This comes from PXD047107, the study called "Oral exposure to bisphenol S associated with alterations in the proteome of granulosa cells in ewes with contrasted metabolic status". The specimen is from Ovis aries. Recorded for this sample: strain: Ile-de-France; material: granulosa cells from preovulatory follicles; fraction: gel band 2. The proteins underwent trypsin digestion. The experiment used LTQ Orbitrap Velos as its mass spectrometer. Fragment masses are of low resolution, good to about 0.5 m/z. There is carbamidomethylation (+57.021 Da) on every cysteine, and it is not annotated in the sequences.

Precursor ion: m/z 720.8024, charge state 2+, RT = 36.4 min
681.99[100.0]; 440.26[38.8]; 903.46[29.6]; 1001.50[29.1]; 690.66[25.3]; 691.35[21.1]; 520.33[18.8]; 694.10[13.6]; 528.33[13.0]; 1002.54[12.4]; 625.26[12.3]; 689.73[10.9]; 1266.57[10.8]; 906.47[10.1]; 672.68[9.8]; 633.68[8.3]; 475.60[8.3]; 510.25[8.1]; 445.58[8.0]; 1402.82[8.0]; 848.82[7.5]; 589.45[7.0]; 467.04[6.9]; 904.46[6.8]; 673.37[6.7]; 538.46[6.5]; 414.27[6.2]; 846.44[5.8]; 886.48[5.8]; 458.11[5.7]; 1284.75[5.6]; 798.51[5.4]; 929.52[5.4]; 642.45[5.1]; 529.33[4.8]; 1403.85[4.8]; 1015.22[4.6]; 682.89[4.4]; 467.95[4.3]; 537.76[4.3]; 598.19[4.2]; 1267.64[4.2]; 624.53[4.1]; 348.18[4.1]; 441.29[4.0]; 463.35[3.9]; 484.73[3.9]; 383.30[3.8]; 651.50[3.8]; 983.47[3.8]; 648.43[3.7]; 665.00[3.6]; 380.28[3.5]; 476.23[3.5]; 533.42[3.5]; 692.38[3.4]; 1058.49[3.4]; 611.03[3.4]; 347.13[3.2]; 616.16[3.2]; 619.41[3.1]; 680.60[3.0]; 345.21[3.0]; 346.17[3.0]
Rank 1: MVLENFGGDGHAR + a calcium ion in place of two protons (+37.947 Da) (site open) (prob. 90%)
Explained peaks:
* 383.30 = y3
* 440.26 = y4
* 625.26 = b5
* 886.48 = b8
* 1001.50 = b9
* 1058.49 = b10
* 1266.57 = b12
* 798.51 = y8-H2O
* 983.47 = b9-H2O
* 441.29 = y4 13C
* 1002.54 = b9 13C
* 1267.64 = b12 13C